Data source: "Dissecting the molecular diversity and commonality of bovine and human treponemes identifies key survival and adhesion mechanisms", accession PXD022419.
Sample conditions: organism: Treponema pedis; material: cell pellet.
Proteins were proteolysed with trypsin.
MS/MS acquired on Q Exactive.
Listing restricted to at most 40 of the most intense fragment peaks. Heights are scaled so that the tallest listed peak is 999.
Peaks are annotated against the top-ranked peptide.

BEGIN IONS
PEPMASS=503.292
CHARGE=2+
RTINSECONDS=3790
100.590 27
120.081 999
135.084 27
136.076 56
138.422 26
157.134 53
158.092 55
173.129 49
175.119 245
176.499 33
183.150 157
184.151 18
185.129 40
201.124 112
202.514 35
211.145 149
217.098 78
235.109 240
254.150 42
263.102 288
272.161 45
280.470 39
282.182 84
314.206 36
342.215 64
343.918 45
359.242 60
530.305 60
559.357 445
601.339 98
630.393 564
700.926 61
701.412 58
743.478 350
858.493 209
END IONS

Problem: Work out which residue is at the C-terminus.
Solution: Arginine, R.

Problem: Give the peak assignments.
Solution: y1 at 175.119, y3 at 359.242, y5 at 559.357, y6 at 630.393, y7 at 743.478, b2 at 263.102, y1-NH3 at 158.092, y3-NH3 at 342.215, a2 at 235.109, LA-CO internal at 157.134, SI-CO internal at 173.129, LA internal at 185.129, SI internal at 201.124, LAS-H2O internal at 254.150, LAS internal at 272.161, SIL internal at 314.206, F immonium at 120.081

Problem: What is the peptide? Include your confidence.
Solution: FDLASILAR (99%)

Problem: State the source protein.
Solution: Alpha-amylase (TPE_0757, S5ZYS2, Treponema pedis), residues 356 to 364.

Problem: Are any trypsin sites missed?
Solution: Zero.

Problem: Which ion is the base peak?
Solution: At m/z 120.081: F immonium, corresponding to the immonium ion of phenylalanine.

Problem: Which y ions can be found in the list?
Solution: y1, y3, y5, y6 and y7.